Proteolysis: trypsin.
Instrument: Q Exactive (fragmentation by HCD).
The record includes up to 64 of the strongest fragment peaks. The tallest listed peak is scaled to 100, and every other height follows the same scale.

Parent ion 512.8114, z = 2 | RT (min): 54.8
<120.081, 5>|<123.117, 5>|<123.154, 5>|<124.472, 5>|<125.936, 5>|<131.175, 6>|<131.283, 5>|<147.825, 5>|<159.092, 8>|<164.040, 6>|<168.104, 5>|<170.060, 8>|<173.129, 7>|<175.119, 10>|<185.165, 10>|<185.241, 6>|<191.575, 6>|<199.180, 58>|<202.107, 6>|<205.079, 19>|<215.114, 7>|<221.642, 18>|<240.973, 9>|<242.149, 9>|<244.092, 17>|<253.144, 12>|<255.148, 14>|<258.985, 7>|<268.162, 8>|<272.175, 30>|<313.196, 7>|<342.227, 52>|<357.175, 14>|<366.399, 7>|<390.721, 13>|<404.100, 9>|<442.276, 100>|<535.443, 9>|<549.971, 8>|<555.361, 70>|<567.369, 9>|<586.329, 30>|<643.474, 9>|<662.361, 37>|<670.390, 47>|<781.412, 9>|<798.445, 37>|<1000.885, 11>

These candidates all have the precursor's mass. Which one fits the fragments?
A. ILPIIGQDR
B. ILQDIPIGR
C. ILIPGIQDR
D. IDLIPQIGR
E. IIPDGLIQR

Best fit: B

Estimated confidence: confident
Ions assigned: y1 175.119 | a2 199.180 | y2-NH3 215.114 | y4++ 221.642 | internal LQ 242.149 | internal QD 244.092 | internal LQD 357.175 | y7-H2O++ 390.721 | y4 442.276 | y5 555.361 | y6 670.390 | y7-NH3 781.412 | y7 798.445